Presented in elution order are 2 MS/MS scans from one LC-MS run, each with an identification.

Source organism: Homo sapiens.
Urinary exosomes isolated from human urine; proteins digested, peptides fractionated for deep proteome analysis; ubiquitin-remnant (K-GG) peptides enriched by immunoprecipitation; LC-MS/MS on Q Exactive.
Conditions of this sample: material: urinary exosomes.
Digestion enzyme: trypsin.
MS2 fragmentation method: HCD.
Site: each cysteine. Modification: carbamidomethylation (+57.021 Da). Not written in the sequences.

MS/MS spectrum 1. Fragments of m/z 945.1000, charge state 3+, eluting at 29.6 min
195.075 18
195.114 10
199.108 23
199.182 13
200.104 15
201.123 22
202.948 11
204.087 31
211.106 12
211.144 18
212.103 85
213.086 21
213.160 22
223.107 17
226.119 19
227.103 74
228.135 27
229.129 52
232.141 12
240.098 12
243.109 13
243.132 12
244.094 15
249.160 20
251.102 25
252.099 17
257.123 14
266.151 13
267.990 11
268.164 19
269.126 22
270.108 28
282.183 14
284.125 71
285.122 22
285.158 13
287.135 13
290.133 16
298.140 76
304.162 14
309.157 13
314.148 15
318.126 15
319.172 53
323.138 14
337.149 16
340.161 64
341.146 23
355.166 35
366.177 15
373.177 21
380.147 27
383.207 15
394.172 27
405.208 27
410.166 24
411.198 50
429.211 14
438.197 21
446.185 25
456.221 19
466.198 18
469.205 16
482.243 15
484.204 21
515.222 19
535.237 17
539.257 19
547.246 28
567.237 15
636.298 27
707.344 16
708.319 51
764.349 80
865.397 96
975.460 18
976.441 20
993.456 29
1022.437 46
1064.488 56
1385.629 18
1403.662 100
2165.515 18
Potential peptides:
#1 WMQVSNPEAGETVPGGQAQTGASTESGR picked at isotope +1 (prob. 85%)
#2 another sequence or form (prob. 15%)
Bonds covered: 11 of 27
Protein: Cornulin (CRNN, Q9UBG3)
Location: 387-414
Order taken from the database: W1-M2, V4-V13, P14-Q17, S23-E25, G27-R28
Assigned peaks:
232.141	y2
319.172	y3
636.298	y6
707.344	y7
764.349	y8
865.397	y9
993.456	y10
1064.488	y11
1403.662	y15
318.126	b2
446.185	b3
975.460	y10-H2O
976.441	y10-NH3
1385.629	y15-H2O
290.133	a2
212.103	int(PGG)
243.109	int(GGQ)
257.123	int(GQA)
269.126	int(QTG-H2O)
287.135	int(QTG)
298.140	int(PEA)
340.161	int(PGGQ)
341.146	int(NPE)
411.198	int(PGGQA)
429.211	int(QVSN)
484.204	int(PEAGE)
539.257	int(PGGQAQ)

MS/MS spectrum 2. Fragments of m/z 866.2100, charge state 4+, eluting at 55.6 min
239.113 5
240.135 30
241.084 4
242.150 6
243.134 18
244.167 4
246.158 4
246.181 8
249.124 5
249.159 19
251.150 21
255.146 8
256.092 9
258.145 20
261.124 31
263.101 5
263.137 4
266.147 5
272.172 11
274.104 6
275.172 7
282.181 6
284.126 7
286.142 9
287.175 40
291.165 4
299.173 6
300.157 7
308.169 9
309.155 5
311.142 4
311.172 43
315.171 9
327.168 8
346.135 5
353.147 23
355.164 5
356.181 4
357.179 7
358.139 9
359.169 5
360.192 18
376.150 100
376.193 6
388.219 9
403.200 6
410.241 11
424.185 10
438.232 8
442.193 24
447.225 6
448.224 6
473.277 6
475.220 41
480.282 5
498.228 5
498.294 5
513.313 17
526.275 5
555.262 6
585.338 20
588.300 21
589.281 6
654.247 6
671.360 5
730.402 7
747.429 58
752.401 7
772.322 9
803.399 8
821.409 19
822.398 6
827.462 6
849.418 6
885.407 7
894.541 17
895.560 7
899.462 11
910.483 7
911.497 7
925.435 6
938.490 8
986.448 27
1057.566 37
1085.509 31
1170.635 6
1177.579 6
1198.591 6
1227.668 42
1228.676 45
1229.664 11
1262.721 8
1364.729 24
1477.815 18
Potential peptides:
#1 DPYVLPAASDFPNVVIEGVLHGIFYPHLQPR picked at isotope +1 (prob. 90%)
Bonds covered: 12 of 30
Protein: Sorting nexin-24 (SNX24, Q9Y343)
Location: 139-169
Order taken from the database: D1-Y3, P6-V19, P26-H27, L28-Q29, P30-R31
Assigned peaks:
272.172	y2
513.313	y4
747.429	y6
910.483	y7
1057.566	y8
1170.635	y9
1227.668	y10
1364.729	y11
1477.815	y12
376.150	b3
475.220	b4
588.300	b5
255.146	y2-NH3
730.402	y6-NH3
358.139	b3-H2O
447.225	a4
240.135	int(PAA)
256.092	int(ASD-H2O)
274.104	int(ASD)
282.181	int(LPA)
286.142	int(EGV)
300.157	int(IEG)
311.172	int(PNV)
327.168	int(PAAS)
359.169	int(FPN)
360.192	int(PYV)
410.241	int(PNVV)
442.193	int(PAASD)
473.277	int(PYVL)
1228.676	y10 iso1